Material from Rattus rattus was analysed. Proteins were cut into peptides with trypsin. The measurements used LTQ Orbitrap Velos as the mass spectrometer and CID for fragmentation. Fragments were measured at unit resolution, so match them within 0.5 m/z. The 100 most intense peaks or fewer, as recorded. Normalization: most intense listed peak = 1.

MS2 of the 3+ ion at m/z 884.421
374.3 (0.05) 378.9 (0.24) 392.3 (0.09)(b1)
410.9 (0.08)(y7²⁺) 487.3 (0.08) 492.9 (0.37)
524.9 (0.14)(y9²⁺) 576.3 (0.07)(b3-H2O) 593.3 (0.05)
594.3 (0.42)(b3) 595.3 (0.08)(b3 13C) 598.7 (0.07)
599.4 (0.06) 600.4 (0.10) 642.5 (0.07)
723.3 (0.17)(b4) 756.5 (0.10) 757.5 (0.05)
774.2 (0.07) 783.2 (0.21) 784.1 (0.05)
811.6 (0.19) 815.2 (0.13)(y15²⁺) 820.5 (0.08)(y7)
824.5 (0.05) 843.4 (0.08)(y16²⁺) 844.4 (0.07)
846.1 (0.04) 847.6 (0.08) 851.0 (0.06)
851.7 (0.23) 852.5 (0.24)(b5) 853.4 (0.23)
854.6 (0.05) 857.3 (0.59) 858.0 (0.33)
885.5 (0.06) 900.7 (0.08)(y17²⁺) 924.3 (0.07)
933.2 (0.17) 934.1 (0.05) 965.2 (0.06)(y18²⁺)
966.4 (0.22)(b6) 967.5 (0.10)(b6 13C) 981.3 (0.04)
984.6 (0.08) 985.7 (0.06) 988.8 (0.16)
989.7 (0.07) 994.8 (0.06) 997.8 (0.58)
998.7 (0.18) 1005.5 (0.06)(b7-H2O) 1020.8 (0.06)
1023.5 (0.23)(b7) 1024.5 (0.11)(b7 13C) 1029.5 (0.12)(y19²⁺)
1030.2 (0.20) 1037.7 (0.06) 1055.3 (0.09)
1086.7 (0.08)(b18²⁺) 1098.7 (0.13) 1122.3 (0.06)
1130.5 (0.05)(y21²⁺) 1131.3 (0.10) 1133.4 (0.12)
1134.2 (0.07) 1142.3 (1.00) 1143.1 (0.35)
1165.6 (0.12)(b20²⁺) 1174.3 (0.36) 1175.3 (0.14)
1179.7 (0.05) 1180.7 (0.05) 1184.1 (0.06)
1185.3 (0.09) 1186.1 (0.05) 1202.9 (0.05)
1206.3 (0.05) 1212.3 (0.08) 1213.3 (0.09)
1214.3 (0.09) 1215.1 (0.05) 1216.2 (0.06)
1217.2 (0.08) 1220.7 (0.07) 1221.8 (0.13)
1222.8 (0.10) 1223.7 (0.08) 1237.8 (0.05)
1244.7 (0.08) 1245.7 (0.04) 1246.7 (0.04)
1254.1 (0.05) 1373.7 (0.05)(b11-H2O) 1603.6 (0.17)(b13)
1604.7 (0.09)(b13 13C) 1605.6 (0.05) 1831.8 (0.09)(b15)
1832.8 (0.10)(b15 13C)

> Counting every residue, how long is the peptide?
A total of 22 residues.

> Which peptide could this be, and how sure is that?
(itraq8)-SSDEENGPPSSPDLDRIAASM(ox)R, 0.99

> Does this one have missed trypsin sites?
1 found, after R16.

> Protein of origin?
AKT1 substrate 1 (Proline-rich) (Predicted), isoform CRA_e (Akt1s1_predicted, A6JAT0, Rattus norvegicus), residues 288 to 309 (shared; other genes: 1).

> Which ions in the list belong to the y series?
y7, y9, y15, y16, y17, y18, y19 and y21.

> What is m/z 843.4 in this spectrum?
Ion y16²⁺ is the peak at m/z 843.4: the last 16 residues (GPPSSPDLDRIAASMR), charge 2+.